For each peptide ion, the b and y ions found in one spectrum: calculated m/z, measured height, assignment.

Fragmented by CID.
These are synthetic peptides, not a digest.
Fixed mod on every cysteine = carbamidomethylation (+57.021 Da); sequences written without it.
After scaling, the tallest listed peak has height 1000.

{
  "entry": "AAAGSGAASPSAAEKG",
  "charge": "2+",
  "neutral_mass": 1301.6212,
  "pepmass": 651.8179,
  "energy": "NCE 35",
  "x": [746.37,817.41,659.34,945.46,580.78,1099.50,557.27,888.44,614.30,404.21,486.23,1032.50,970.46,1089.52,545.26,644.30,475.25,899.42,358.17,415.19,333.18,828.38,204.13,562.28,616.30,271.14,516.75,1160.55,214.12,741.35],
  "h": [1000,780,540,540,510,330,290,230,200,180,160,150,130,130,110,110,100,100,90,90,80,80,60,60,60,20,20,20,10,10],
  "ann": ["y8","y9","y7","y11","y14 2+","b14","b8","y10","b15 2+","y4","b7","y12","b13","y13","y13 2+","b9","y5","b12","b5","b6","y3","b11","y2","y6","y15 2+","b4","y12 2+","y14","b3","b10"]
}

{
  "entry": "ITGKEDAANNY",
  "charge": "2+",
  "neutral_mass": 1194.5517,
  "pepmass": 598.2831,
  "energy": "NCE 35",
  "x": [507.75,981.43,786.40,900.44,715.36,296.12,410.17,541.74,215.14,644.33,481.20,552.24,1082.47,450.72,529.30,1014.49,182.08,400.26,796.31,462.71,491.22,667.27,924.41,393.70],
  "h": [1000,360,340,340,200,170,150,150,130,130,120,80,60,50,50,50,30,30,30,20,20,20,20,10],
  "ann": ["b10 2+","y9","b8","b9","b7","y2","y3","y10 2+","b2","b6","y4","y5","y10","b9 2+","b5","b10","y1","b4","y7","y8 2+","y9 2+","y6","y8","b8 2+"]
}

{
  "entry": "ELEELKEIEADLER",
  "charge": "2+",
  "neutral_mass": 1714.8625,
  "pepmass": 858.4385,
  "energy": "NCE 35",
  "x": [974.48,1102.57,845.44,732.35,603.31,417.25,1215.66,793.92,737.38,1299.63,984.52,608.33,614.30,672.85,1113.57,372.18,532.27,871.44,501.22,551.79,1344.70,742.40,1184.60,1541.76,1473.74,304.16,1412.72,243.13],
  "h": [1000,710,460,420,320,300,270,200,180,150,120,110,110,100,100,90,90,90,80,60,60,50,40,40,30,20,20,10],
  "ann": ["y8","y9","y7","y6","y5","y3","y10","y13 2+","y12 2+","b11","b8","y10 2+","b5","y11 2+","b9","b3","y4","b7","b4","y9 2+","y11","b6","b10","b13","y12","y2","b12","b2"]
}

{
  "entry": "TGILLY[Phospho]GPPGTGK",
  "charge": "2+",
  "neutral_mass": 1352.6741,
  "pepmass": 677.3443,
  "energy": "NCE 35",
  "x": [613.33,856.36,541.77,969.44,741.36,556.31,1082.53,498.33,385.24,798.38,272.16,598.31,1150.55,459.26,485.23,895.43,204.13,305.18,362.20,992.49,1049.51,1207.58,428.68,626.82],
  "h": [1000,1000,760,680,590,400,290,280,220,220,170,80,70,50,50,30,20,20,20,20,20,20,10,10],
  "ann": ["y7","y8","y10 2+","y9","b6","y6","y10","b5","b4","b7","b3","y11 2+","b11","y5","y9 2+","b8","y2","y3","y4","b9","b10","b12","y8 2+","y12 2+"]
}

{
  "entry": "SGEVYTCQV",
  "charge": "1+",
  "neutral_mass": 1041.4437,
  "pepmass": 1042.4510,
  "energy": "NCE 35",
  "x": [925.37,670.29,797.31,507.22,769.35,406.18,637.28,898.40,536.24,955.42,373.17],
  "h": [1000,420,410,240,150,120,120,100,70,30,20],
  "ann": ["b8","y5","b7","y4","y6","y3","b6","y7","b5","y8","b4"]
}

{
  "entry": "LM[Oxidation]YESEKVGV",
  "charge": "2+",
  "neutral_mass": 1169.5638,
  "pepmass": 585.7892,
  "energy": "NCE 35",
  "x": [910.45,553.23,618.35,261.13,747.39,996.47,527.25,529.25,498.74,402.27,424.19,897.40,531.31,769.31,274.18,175.11,1053.49,449.20,455.73,640.26,1057.49],
  "h": [1000,330,260,250,180,180,130,130,110,100,100,100,80,70,40,30,30,20,20,20,20],
  "ann": ["y8","b4","y6","b2","y7","b8","b9 2+","y9 2+","b8 2+","y4","b3","b7","y5","b6","y3","y2","b9","b7 2+","y8 2+","b5","y9"]
}

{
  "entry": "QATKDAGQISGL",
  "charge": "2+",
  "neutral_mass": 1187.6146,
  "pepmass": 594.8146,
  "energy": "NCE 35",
  "x": [529.27,500.76,913.47,276.16,389.24,574.32,800.39,457.24,989.53,517.30,544.27,615.31,645.36,760.38,189.12,530.79,672.33,888.48,495.27],
  "h": [1000,882,706,529,529,471,471,294,235,177,177,177,177,177,118,118,118,118,59],
  "ann": ["b11 2+","b10 2+","b9","y3","y4","y6","b8","b9 2+","y10","y5","b5","b6","y7","y8","y2","y11 2+","b7","y9","y10 2+"]
}

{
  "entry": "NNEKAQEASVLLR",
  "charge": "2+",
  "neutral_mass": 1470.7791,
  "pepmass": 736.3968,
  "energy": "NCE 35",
  "x": [986.56,915.53,787.47,658.42,587.39,401.29,500.36,1297.67,1071.51,814.37,557.27,885.41,1184.59,536.26,685.33,288.20,358.14,486.23,972.44,679.38,229.09,329.72,443.21,458.27,622.35,649.34,486.72,592.80],
  "h": [1000,650,520,500,320,220,160,140,130,120,80,80,80,70,70,60,60,60,50,30,20,20,20,20,20,20,10,10],
  "ann": ["y9","y8","y7","y6","y5","y3","y4","b12","b10","b7","b5","b8","b11","b10 2+","b6","y2","b3","b4","b9","y12 2+","b2","y6 2+","b8 2+","y8 2+","y11 2+","b12 2+","b9 2+","b11 2+"]
}

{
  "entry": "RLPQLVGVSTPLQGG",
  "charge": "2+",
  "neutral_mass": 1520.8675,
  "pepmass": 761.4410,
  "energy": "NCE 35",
  "x": [863.55,1051.63,707.46,471.26,695.41,815.43,659.34,950.58,572.30,1261.76,608.39,723.92,914.49,1252.69,495.30,631.39,1027.58,261.12,270.19,526.32,574.84,764.48],
  "h": [1000,930,850,680,660,450,360,240,180,160,150,140,110,100,70,70,50,40,40,20,20,20],
  "ann": ["b8","b10","b6","y5","b13 2+","y9","y7","b9","y6","b12","b5","b14 2+","y10","y13","b4","b12 2+","y11","y3","b2","b10 2+","b11 2+","b7"]
}

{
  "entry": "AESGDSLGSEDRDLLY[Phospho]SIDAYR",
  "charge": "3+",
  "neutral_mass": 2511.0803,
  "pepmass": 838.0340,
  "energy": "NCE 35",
  "x": [926.91,1026.97,1156.51,524.25,967.39,724.36,983.45,898.40,773.35,1084.48,790.36,409.22,660.28,637.33,1112.99,1080.48,717.30,938.39,460.17,540.74,732.85,1052.44,716.81,854.88,804.34,894.87,1193.56,597.28,1432.62,338.18,547.20,1048.41,1204.51,1319.53,288.12,654.80,933.38,994.93,1169.49,484.20,602.76,1087.96,345.14,1464.69,1545.70],
  "h": [1000,740,690,640,630,590,520,470,350,310,280,260,250,240,220,190,170,150,140,140,140,120,110,100,90,90,90,80,70,60,40,40,40,40,30,30,30,30,30,20,20,20,10,10,10],
  "ann": ["y15 2+","y17 2+","y20 2+","y4","y7","y6","y16 2+","y14 2+","b15 2+","y18 2+","y12 2+","y3","b7","y5","y19 2+","y8","b8","b17 2+","b5","y8 2+","y11 2+","b19 2+","b14 2+","y13 2+","b9","b16 2+","y9","y9 2+","b14","y2","b6","b11","b12","b13","b3","y10 2+","b10","b18 2+","b21 2+","y7 2+","b12 2+","b20 2+","b4","y11","b15"]
}

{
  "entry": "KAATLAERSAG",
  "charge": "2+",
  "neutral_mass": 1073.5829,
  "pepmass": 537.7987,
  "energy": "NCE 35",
  "x": [946.50,875.46,500.28,590.29,703.37,804.42,464.76,485.31,519.25,390.21,421.25,556.35,372.22,685.39,271.18,473.75,200.14,928.52,438.23,841.49,402.71,243.16],
  "h": [1000,830,740,710,590,510,320,320,220,200,110,110,100,90,80,70,60,50,30,30,20,10],
  "ann": ["y10","y9","b10 2+","y6","y7","y8","b9 2+","b5","y5","y4","b8 2+","b6","b4","b7","b3","y10 2+","b2","b9","y9 2+","b8","y8 2+","b5 2+"]
}